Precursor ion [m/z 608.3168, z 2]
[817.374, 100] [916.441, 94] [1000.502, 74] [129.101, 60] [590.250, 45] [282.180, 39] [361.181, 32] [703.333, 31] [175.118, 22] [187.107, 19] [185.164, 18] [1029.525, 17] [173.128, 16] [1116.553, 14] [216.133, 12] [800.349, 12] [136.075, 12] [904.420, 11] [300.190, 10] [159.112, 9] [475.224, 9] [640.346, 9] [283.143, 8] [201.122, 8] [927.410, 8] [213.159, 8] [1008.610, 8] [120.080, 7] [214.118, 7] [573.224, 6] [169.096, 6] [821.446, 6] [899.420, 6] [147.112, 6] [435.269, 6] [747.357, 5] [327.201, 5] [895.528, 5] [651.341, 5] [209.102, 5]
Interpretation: VSIVNIN[Deamidated]NGER
Probability: 55%
Competing matches: VSIVNINN[Deamidated]GER [40%]
The peaks do not settle the modification site.
Taxon: Flavobacterium johnsoniae
Labelled peaks (best match):
[817.374, 100](y7) [916.441, 94](y8) [1000.502, 74](?) [129.101, 60](?) [590.250, 45](y5) [282.180, 39](b3-H2O) [361.181, 32](y3) [703.333, 31](y6) [175.118, 22](y1) [187.107, 19](b2) [185.164, 18](internal-IV-CO) [1029.525, 17](y9) [173.128, 16](internal-SI-CO) [1116.553, 14](y10) [216.133, 12](?) [800.349, 12](y7-NH3) [136.075, 12](?) [904.420, 11](?) [300.190, 10](b3) [159.112, 9](a2) [475.224, 9](y4) [640.346, 9](?) [283.143, 8](?) [201.122, 8](internal-SI) [927.410, 8](?) [213.159, 8](internal-IV) [1008.610, 8](?) [120.080, 7](?) [214.118, 7](internal-VN) [573.224, 6](y5-NH3) [169.096, 6](b2-H2O) [821.446, 6](?) [899.420, 6](y8-NH3) [147.112, 6](?) [435.269, 6](?) [747.357, 5](?) [327.201, 5](internal-IVN) [895.528, 5](?) [651.341, 5](?) [209.102, 5](?)

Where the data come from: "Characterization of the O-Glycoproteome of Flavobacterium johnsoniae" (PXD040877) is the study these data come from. The sample analysed here came from Flavobacterium johnsoniae UW101. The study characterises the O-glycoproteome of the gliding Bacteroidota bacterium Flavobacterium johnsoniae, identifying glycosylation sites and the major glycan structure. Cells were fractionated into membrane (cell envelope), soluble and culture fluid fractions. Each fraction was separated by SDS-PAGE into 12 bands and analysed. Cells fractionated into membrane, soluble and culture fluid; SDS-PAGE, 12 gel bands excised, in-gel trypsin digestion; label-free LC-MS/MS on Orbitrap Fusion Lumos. Conditions of this sample: strain: UW101; material: soluble fraction; extract: SDS-PAGE gel bands, trypsin digest. Digestion: trypsin. The peptides were measured on Orbitrap Fusion Lumos.